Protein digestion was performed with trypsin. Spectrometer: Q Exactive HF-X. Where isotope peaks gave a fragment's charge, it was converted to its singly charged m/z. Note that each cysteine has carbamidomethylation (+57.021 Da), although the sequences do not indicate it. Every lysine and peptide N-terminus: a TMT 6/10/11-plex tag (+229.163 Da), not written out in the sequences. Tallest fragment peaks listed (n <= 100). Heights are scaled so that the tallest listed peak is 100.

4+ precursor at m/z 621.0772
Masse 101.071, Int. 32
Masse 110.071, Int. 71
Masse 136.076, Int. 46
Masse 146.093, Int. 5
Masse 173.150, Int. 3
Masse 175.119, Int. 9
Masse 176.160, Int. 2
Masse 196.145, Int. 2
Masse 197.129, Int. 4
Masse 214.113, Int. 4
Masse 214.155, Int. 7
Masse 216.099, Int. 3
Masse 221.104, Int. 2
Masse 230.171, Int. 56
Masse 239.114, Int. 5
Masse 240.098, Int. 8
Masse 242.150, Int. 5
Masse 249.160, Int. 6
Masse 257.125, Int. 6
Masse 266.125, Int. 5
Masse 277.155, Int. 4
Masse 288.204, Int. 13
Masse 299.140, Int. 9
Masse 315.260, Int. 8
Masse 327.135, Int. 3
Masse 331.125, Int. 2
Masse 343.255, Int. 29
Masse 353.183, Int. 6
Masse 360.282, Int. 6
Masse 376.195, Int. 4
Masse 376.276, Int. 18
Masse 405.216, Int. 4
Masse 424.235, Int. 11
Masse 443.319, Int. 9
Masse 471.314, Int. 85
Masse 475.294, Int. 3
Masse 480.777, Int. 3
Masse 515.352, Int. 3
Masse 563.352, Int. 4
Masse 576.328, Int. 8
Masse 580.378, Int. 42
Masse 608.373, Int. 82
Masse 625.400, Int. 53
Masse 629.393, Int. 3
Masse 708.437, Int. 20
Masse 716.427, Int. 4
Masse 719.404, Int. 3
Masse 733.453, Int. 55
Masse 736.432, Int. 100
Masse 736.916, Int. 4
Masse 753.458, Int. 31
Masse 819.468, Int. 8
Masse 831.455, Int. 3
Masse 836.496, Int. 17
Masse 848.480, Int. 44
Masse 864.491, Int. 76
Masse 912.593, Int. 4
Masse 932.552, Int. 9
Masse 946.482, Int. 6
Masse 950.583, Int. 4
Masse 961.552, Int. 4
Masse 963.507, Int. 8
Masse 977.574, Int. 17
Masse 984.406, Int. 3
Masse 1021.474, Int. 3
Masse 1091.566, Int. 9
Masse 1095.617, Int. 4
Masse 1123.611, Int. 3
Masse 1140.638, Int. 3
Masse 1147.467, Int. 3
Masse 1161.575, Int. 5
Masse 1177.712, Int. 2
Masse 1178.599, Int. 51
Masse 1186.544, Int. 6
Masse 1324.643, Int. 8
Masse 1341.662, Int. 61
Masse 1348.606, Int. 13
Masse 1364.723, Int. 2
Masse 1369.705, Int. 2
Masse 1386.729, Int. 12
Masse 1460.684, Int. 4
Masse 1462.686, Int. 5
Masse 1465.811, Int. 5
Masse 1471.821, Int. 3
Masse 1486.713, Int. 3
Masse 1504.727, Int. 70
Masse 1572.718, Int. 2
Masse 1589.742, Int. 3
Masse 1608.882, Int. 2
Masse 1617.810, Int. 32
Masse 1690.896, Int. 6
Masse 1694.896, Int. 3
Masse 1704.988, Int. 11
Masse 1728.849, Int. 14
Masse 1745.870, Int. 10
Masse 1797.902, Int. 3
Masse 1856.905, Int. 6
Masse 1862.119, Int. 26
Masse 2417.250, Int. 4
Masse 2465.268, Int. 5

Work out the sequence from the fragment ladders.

Precursor: m/z 621.0772; charge: 4+; neutral mass: 2480.280 Da.

y ladder as read from the C-terminus, with water plus a proton (19.018) as the base:
y1 376.276: +357.258 = K(+229.16)
y ion 733.453: +357.177 = a gap, left open
y ion 848.480: +115.027 = D
y ion 963.507: +115.027 = D
y ion 1091.566: +128.059 = Q
y ion 1178.599: +87.033 = S
y ion 1341.662: +163.063 = Y
y ion 1504.727: +163.065 = Y
y ion 1617.810: +113.083 = L/I
y ion 1745.870: +128.060 = Q
The last y ion falls 735.42 short of MH+, which corresponds to a gap, left open

b ladder from the N-terminus, baseline proton = 1.007:
b1 343.255: +342.248 = L/I with the terminal +229.16
b2 471.314: +128.059 = Q
b3 608.373: +137.059 = H
b4 736.432: +128.059 = Q
b5 864.491: +128.059 = Q
b6 977.574: +113.083 = L/I
b7 1140.638: +163.064 = Y

That gives LQHQQLYYSQDD{357.177}K; these steps do not settle the rest. Any L could be I.

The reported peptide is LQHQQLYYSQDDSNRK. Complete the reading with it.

Gap 357.177 -> SNR (357.176)
Calculated mass 2480.281 Da; observed 2480.280 Da.

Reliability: 0.99
Peak labels: 101.071 = immonium Q; 110.071 = immonium H; 136.076 = immonium Y; 214.155 = internal QL-CO; 216.099 = internal SQ; 230.171 = whole tag; 242.150 = internal QL; 249.160 = internal LY-CO; 257.125 = internal QQ; 266.125 = internal QH; 277.155 = internal LY; 299.140 = internal YY-CO; 315.260 = a1; 327.135 = internal YY; 331.125 = internal SQD; 343.255 = b1; 376.276 = y1; 405.216 = internal QLY; 424.235 = b5-NH3²⁺; 443.319 = a2; 471.314 = b2; 480.777 = b6-NH3²⁺; 515.352 = y2-NH3; 580.378 = a3; 608.373 = b3; 629.393 = y3-NH3; 708.437 = a4; 716.427 = y4-NH3; 719.404 = b4-NH3; 733.453 = y4; 736.432 = b4; 831.455 = y5-NH3; 836.496 = a5; 848.480 = y5; 864.491 = b5; 946.482 = y6-NH3; 963.507 = y6; 977.574 = b6; 1091.566 = y7; 1123.611 = b7-NH3; 1140.638 = b7; 1161.575 = y8-NH3; 1178.599 = y8; 1324.643 = y9-NH3; 1341.662 = y9; 1486.713 = y10-H2O; 1504.727 = y10; 1617.810 = y11; 1728.849 = y12-NH3; 1745.870 = y12; 1856.905 = y13-NH3